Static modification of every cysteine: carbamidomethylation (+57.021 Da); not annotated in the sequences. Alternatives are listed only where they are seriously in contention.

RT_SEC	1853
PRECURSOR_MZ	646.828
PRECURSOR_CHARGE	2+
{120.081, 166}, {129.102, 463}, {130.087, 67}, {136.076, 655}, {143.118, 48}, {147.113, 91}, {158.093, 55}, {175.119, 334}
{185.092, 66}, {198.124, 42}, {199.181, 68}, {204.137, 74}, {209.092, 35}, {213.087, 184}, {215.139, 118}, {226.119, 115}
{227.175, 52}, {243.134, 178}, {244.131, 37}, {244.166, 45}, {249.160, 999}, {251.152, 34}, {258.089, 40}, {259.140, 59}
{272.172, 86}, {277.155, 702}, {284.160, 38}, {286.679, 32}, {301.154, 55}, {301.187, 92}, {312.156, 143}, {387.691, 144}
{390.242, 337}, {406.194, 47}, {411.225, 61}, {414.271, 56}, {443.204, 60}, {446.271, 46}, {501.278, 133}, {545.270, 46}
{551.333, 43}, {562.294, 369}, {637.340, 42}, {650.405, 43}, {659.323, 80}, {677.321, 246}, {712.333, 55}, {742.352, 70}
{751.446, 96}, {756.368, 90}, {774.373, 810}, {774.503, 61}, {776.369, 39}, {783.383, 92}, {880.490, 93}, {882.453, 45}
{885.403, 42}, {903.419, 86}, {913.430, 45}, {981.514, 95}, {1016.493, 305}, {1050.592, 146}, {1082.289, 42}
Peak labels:
ion	m/z
y1 +R	175.119
y5	562.294
y6 +N(+0.98)	677.321
y7 +P	774.373
y7^2	387.691
y9 +LE	1016.493
b2 +YI	277.155
b3 +L	390.242
b8	903.419
y1-NH3	158.093
y5-NH3	545.270
y7-H2O	756.368
y8-H2O^2	443.204
b4-H2O	501.278
b8-H2O	885.403
a2	249.160
int PN(+0.98)-CO	185.092
int IL-CO	199.181
int PN(+0.98)	213.087
int LE-CO	215.139
int IL	227.175
int LE	243.134
Y immonium	136.076
Rank 1: YILEPN(+0.98)GDSKR
Confidence in the match: 99%
PTMs: deamidation on N6
Monoisotopic mass: 1291.6408 Da
Explained intensity: 67%
Bonds covered: 7 of 10
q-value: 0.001
Measured neutral mass: 1291.641 Da
Order taken from the database: Y1-I2, G7-D8, S9-K10

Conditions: Sample details: organism: Clostridium kluyveri-dominated enrichment culture; material: cell pellet; medium: mineral medium. Enzyme: trypsin. Data were collected with HCD fragmentation on Q Exactive.